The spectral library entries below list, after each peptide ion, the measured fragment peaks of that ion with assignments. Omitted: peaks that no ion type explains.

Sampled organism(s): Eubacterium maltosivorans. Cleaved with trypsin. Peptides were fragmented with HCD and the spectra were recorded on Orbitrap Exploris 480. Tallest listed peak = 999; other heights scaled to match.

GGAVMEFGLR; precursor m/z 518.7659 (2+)
{104.053, 56} = imm(M)
{115.051, 45} = b2
{120.080, 88} = imm(F)
{175.120, 91} = y1
{186.087, 212} = b3
{261.092, 48} = internal-ME
{288.203, 48} = y2
{492.296, 248} = y4
{621.332, 345} = y5
{752.373, 999} = y6
{851.448, 148} = y7
Est. probability: 0.99

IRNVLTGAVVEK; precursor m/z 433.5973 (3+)
{276.153, 252} = y2
{375.220, 368} = y3
{384.233, 324} = b3
{427.589, 304} = p-H2O+++
{455.309, 488} = a4
{483.301, 999} = b4
{596.386, 546} = b5
{602.350, 483} = y6
{703.399, 622} = y7
Est. probability: 0.99